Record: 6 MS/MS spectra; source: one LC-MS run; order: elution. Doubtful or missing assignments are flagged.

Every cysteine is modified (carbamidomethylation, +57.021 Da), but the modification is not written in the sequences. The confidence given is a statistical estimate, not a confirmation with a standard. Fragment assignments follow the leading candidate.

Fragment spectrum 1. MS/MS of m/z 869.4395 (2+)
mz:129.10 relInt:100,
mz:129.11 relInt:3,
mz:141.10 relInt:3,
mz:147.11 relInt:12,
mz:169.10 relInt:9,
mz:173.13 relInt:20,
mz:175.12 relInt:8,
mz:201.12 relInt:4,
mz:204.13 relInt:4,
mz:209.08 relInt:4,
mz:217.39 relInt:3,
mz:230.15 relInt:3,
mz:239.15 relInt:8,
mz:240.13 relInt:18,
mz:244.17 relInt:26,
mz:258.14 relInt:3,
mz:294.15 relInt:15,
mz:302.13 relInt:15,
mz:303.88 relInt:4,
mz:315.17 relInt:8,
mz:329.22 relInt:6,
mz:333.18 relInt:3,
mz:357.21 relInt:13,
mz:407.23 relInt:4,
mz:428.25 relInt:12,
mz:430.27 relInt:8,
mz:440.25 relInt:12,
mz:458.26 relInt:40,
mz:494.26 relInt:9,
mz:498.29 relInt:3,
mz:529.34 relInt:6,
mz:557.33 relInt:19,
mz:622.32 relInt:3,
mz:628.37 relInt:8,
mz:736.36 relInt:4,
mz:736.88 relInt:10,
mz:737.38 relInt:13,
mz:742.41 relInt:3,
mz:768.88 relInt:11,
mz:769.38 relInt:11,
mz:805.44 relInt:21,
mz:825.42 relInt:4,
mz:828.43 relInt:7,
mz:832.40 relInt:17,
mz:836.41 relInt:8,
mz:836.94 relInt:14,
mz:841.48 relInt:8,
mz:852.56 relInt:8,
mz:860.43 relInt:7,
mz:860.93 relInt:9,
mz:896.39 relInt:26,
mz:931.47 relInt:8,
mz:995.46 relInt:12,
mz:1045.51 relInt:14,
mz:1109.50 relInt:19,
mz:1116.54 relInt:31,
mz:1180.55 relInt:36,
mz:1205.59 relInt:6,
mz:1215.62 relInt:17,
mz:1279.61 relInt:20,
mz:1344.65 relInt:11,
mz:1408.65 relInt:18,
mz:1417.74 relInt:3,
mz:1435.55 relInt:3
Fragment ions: 147.11 is y(1) | 294.15 is y(2) | 407.23 is y(3) | 494.26 is y(4) | 622.32 is y(5) | 736.36 is y(6) | 896.39 is y(7) | 995.46 is y(8) | 1109.50 is y(9) | 1180.55 is y(10) | 1279.61 is y(11) | 1408.65 is y(12) | 768.88 is y(13)(2+) | 825.42 is y(14)(2+) | 201.12 is b(2) | 329.22 is b(3) | 458.26 is b(4) | 557.33 is b(5) | 628.37 is b(6) | 742.41 is b(7) | 841.48 is b(8) | 129.10 is y(1)-H2O | 230.15 is y(2)-CH4SO | 832.40 is y(7)-CH4SO | 931.47 is y(8)-CH4SO | 1045.51 is y(9)-CH4SO | 1116.54 is y(10)-CH4SO | 1215.62 is y(11)-CH4SO | 1344.65 is y(12)-CH4SO | 736.88 is y(13)-CH4SO(2+) | 440.25 is b(4)-H2O | 173.13 is a(2) | 430.27 is a(4) | 529.34 is a(5) | 836.94 is precursor-CH4SO(2+) | 240.13 is internal KE-H2O | 258.14 is internal KE | 357.21 is internal KEV | 428.25 is internal KEVA | 737.38 is y(13)-CH4SO(2+) 13C | 769.38 is y(13)(2+) 13C
ID: SIKEVANVCNQSLM[+15.9949]K via the M+1 peak (0.99)

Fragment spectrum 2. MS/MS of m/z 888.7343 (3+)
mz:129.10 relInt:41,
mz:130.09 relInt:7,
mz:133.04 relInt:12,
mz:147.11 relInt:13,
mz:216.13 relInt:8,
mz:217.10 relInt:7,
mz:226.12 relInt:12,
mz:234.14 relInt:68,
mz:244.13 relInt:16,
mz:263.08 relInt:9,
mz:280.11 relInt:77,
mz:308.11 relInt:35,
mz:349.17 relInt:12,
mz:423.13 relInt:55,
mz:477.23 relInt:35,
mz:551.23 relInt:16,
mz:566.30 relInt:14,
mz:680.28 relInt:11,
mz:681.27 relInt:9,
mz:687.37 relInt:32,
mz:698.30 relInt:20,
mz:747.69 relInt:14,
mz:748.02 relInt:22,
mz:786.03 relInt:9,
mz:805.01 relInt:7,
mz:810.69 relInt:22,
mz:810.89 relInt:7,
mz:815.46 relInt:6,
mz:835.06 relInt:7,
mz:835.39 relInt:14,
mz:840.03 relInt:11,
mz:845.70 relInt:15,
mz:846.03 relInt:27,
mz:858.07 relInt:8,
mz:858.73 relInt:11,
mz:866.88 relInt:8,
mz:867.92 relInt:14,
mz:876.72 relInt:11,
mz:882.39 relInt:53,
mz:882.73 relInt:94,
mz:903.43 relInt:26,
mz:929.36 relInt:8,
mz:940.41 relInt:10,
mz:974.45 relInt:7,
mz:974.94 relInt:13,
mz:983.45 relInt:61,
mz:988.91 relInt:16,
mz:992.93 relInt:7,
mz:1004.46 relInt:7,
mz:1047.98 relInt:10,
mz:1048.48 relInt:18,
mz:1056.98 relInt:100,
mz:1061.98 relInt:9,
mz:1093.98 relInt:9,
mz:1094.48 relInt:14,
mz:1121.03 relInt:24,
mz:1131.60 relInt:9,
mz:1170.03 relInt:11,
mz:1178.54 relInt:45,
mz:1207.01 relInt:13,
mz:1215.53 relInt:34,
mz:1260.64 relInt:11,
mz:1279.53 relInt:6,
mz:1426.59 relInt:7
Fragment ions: 147.11 is y(1) | 234.14 is y(2) | 349.17 is y(3) | 477.23 is y(5) | 687.37 is y(7) | 815.46 is y(8) | 1131.60 is y(10) | 566.30 is y(10)(2+) | 1260.64 is y(11) | 810.89 is y(14)(2+) | 867.92 is y(15)(2+) | 903.43 is y(16)(2+) | 983.45 is y(17)(2+) | 1056.98 is y(18)(2+) | 1121.03 is y(19)(2+) | 747.69 is y(19)(3+) | 1178.54 is y(20)(2+) | 786.03 is y(20)(3+) | 835.06 is y(21)(3+) | 308.11 is b(2) | 423.13 is b(3) | 551.23 is b(4) | 698.30 is b(5) | 929.36 is b(7) | 988.91 is b(15)(2+) | 1093.98 is b(17)(2+) | 1215.53 is b(20)(2+) | 129.10 is y(1)-H2O | 130.09 is y(1)-NH3 | 216.13 is y(2)-H2O | 974.45 is y(17)-H2O(2+) | 974.94 is y(17)-NH3(2+) | 1047.98 is y(18)-H2O(2+) | 1048.48 is y(18)-NH3(2+) | 1170.03 is y(20)-NH3(2+) | 680.28 is b(5)-H2O | 681.27 is b(5)-NH3 | 1207.01 is b(20)-NH3(2+) | 133.04 is a(1) | 280.11 is a(2) | 882.39 is precursor-H2O(3+) | 882.73 is precursor-NH3(3+) | 244.13 is internal DK | 748.02 is y(19)(3+) 13C | 835.39 is y(21)(3+) 13C | 1094.48 is b(17)(2+) 13C
ID: CFDKFCANTCVECRKPIGADSK via the M+1 peak (0.99)

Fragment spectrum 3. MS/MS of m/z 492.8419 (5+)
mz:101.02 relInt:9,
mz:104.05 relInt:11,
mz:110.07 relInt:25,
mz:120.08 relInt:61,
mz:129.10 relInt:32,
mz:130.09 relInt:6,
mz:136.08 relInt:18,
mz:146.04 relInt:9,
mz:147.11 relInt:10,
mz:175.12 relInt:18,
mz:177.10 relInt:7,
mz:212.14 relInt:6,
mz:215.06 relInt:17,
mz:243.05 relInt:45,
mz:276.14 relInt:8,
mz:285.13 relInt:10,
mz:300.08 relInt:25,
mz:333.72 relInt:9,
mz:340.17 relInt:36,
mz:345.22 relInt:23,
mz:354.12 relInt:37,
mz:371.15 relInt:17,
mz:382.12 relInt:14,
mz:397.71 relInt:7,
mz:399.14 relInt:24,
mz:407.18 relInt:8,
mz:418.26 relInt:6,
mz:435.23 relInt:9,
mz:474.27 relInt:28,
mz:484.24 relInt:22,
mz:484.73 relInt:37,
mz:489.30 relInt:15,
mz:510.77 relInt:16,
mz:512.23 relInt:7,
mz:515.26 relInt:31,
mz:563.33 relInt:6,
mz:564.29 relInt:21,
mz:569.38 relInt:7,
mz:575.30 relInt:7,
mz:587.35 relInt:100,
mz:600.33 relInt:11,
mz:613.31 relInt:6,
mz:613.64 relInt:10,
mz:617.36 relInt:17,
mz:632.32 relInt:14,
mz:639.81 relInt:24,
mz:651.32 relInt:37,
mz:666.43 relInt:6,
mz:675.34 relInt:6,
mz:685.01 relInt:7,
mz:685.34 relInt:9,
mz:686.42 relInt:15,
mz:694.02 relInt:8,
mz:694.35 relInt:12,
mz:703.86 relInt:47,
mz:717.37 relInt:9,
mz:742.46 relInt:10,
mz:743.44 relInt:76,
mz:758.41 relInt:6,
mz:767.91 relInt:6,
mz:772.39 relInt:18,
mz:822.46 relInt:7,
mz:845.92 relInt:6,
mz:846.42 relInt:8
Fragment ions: 175.12 is y(1) | 435.23 is y(3) | 717.37 is y(6) | 510.77 is y(8)(2+) | 575.30 is y(9)(2+) | 639.81 is y(10)(2+) | 703.86 is y(11)(2+) | 772.39 is y(12)(2+) | 515.26 is y(12)(3+) | 845.92 is y(13)(2+) | 564.29 is y(13)(3+) | 613.31 is y(14)(3+) | 632.32 is y(15)(3+) | 651.32 is y(16)(3+) | 685.01 is y(17)(3+) | 276.14 is b(2) | 407.18 is b(3) | 212.14 is b(2)-CH4SO | 104.05 is immonium M | 110.07 is immonium H | 120.08 is immonium F | 136.08 is immonium Y | 613.64 is y(14)(3+) 13C | 685.34 is y(17)(3+) 13C | 846.42 is y(13)(2+) 13C
ID: KM[+15.9949]MTGGFFHKEEFRPNAPYR via the M+1 peak (0.75); KMM[+15.9949]TGGFFHKEEFRPNAPYR via the M+1 peak (0.25)
These differ only in where the modification sits.

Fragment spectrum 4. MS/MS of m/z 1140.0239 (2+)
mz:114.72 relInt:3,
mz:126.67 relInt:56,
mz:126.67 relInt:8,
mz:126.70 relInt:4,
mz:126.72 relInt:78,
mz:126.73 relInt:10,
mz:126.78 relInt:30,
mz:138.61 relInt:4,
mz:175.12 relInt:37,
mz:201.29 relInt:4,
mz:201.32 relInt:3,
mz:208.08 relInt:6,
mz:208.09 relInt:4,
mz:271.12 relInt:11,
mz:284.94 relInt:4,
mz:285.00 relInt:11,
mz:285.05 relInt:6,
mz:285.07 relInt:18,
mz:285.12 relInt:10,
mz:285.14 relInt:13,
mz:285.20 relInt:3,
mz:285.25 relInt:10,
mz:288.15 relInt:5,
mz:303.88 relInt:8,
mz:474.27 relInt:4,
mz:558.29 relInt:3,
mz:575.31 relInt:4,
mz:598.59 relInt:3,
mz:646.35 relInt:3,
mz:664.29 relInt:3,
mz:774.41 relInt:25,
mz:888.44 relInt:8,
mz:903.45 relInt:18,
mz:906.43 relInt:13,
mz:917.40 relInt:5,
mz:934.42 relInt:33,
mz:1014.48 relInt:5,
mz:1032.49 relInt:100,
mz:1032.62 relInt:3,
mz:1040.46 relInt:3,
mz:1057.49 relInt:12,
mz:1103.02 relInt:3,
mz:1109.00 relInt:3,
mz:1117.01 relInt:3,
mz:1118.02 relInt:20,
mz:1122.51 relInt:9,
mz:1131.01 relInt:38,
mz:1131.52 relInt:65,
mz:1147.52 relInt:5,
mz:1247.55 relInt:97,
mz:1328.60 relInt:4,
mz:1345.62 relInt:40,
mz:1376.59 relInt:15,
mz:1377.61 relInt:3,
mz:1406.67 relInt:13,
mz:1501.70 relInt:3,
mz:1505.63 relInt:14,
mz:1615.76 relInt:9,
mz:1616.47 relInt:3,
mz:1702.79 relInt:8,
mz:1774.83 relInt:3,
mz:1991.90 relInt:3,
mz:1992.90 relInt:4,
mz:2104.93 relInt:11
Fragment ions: 175.12 is y(1) | 474.27 is y(4) | 575.31 is y(5) | 646.35 is y(6) | 774.41 is y(7) | 903.45 is y(8) | 1032.49 is y(9) | 1147.52 is y(10) | 1345.62 is y(12) | 1501.70 is y(14) | 1615.76 is y(16) | 1702.79 is y(17) | 1991.90 is y(20) | 288.15 is b(2) | 664.29 is b(6) | 934.42 is b(10) | 1247.55 is b(13) | 1376.59 is b(14) | 1505.63 is b(15) | 2104.93 is b(21) | 558.29 is y(5)-NH3 | 1014.48 is y(9)-H2O | 1328.60 is y(12)-NH3 | 271.12 is b(2)-NH3 | 917.40 is b(10)-NH3 | 906.43 is a(10) | 1131.01 is precursor-H2O(2+) | 1131.52 is precursor-NH3(2+) | 1992.90 is y(20) 13C
ID: MRSMASGGGVPTDEEQATGLER (0.99)
Mass error: +0.6 ppm

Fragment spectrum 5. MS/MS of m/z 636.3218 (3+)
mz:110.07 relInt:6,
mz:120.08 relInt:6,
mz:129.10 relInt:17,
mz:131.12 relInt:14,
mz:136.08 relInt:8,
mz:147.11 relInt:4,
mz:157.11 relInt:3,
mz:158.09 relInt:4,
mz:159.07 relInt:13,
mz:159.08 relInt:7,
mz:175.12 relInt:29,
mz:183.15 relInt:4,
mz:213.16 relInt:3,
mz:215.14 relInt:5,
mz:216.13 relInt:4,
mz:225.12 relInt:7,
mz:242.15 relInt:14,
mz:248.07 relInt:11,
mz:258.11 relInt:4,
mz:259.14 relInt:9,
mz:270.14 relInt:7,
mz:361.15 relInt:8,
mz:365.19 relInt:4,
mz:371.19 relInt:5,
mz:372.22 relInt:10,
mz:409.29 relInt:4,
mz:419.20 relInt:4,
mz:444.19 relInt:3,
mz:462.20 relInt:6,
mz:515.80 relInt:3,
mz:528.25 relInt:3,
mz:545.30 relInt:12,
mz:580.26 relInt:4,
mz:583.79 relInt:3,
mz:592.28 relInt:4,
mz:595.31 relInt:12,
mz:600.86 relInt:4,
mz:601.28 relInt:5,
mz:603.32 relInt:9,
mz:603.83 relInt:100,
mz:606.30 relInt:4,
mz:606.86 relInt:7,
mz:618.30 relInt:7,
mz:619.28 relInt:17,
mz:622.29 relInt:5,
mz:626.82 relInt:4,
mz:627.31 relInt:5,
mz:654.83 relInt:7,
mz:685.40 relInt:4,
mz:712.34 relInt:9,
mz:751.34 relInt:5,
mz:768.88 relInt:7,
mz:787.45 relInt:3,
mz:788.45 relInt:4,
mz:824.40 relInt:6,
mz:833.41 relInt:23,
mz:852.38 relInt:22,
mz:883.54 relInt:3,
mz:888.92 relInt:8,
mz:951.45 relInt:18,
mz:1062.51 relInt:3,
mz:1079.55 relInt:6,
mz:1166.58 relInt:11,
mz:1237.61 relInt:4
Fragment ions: 175.12 is y(1) | 365.19 is y(2) | 622.29 is y(4) | 751.34 is y(5) | 852.38 is y(6) | 951.45 is y(7) | 1079.55 is y(8) | 1166.58 is y(9) | 583.79 is y(9)(2+) | 1237.61 is y(10) | 654.83 is y(11)(2+) | 712.34 is y(12)(2+) | 768.88 is y(13)(2+) | 833.41 is y(14)(2+) | 242.15 is b(2) | 371.19 is b(3) | 157.11 is y(1)-H2O | 158.09 is y(1)-NH3 | 824.40 is y(14)-H2O(2+) | 888.92 is y(15)-NH3(2+) | 225.12 is b(2)-NH3 | 258.11 is internal DAA
ID: LQELDAASKVTEQEW[+3.9949]R (0.90)
Mass error: +0.2 ppm

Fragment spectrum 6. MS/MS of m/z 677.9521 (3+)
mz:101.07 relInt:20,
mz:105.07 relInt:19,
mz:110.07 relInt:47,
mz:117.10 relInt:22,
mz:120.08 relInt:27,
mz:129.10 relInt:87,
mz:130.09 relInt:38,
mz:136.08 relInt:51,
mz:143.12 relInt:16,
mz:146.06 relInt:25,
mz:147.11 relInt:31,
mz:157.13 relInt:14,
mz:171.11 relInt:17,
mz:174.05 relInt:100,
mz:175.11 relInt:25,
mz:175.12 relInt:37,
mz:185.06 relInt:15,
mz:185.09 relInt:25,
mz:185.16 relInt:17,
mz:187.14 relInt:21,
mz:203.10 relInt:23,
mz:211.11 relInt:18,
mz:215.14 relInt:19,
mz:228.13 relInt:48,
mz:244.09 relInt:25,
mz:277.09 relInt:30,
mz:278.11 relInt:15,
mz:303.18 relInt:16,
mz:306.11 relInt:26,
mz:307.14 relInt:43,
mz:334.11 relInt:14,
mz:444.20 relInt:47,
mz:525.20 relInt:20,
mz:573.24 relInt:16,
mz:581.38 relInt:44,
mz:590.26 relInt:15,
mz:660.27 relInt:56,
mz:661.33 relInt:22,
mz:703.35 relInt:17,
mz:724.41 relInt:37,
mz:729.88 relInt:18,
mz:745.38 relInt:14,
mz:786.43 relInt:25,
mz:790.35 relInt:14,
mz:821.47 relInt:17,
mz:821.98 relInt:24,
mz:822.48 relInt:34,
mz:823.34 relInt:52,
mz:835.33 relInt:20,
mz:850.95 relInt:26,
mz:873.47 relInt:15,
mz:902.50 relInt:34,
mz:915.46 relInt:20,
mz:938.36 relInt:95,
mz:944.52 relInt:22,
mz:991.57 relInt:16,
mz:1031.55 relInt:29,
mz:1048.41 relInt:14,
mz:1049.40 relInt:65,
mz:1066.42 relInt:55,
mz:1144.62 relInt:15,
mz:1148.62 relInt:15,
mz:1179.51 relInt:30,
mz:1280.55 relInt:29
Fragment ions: 147.11 is y(1) | 307.14 is y(2) | 444.20 is y(3) | 573.24 is y(4) | 660.27 is y(5) | 823.34 is y(6) | 938.36 is y(7) | 1066.42 is y(8) | 1179.51 is y(9) | 590.26 is y(9)(2+) | 1280.55 is y(10) | 790.35 is y(13)(2+) | 306.11 is b(2) | 129.10 is y(1)-H2O | 130.09 is y(1)-NH3 | 1048.41 is y(8)-H2O | 1049.40 is y(8)-NH3 | 525.20 is y(8)-NH3(2+) | 835.33 is b(7)-H2O | 278.11 is a(2) | 143.12 is internal GL-CO | 171.11 is internal GL | 187.14 is internal LT-CO | 215.14 is internal LT | 244.09 is internal QD | 277.09 is internal M[+15.9949]E | 334.11 is internal M[+15.9949]EG | 101.07 is immonium Q | 110.07 is immonium H | 136.08 is immonium Y
ID: SW[+31.9898]M[+15.9949]EGLTLQDYSEHCK (0.90)
Mass error: -0.3 ppm

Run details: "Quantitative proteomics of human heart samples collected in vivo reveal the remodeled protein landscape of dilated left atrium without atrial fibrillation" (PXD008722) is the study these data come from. The sample comes from Homo sapiens. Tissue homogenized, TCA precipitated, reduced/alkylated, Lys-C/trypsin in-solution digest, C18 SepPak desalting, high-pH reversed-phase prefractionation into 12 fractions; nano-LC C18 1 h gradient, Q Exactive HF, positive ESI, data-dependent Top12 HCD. The proteins were cleaved with trypsin. Peptides were fragmented with HCD.